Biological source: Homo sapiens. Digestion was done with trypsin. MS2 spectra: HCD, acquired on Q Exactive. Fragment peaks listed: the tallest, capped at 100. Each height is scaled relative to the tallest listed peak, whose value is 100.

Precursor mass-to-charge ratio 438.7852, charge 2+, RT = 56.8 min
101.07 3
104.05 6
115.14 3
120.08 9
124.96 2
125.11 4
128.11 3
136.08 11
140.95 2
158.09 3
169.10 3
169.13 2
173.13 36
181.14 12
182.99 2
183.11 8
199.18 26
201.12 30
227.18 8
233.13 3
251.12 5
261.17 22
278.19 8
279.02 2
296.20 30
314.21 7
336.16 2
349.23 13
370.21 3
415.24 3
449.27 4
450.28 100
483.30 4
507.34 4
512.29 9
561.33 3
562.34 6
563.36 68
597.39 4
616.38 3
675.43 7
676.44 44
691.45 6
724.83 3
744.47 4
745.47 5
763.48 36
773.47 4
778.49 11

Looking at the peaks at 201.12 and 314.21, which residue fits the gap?
Gap: 113.09 | Match: leucine or isoleucine (L/I) | Residue mass: 113.08

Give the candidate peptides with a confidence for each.
LSLITAPR[Label:13C(6)], probability 0.99

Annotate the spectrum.
| m/z | ion |
|---|---|
| 169.10 | internal AP |
| 173.13 | a2+ |
| 181.14 | y1+ |
| 183.11 | b2-H2O+ |
| 199.18 | internal LI-CO |
| 201.12 | b2+ |
| 227.18 | internal LI |
| 261.17 | y2-NH3+ |
| 278.19 | y2+ |
| 296.20 | b3-H2O+ |
| 314.21 | b3+ |
| 349.23 | y3+ |
| 450.28 | y4+ |
| 563.36 | y5+ |
| 676.44 | y6+ |
| 745.47 | y7-H2O+ |
| 763.48 | y7+ |

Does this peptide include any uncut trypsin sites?
None.

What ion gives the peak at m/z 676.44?
m/z 676.44 is due to y6+, that is, the last 6 residues (LITAPR), charge 1+.

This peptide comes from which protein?
Mitotic interactor and substrate of PLK1 (MISP, Q8IVT2), residues 334 to 341.

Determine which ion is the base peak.
The peak at m/z 450.28 is assigned to y4+, which represents the last 4 residues (TAPR), charge 1+.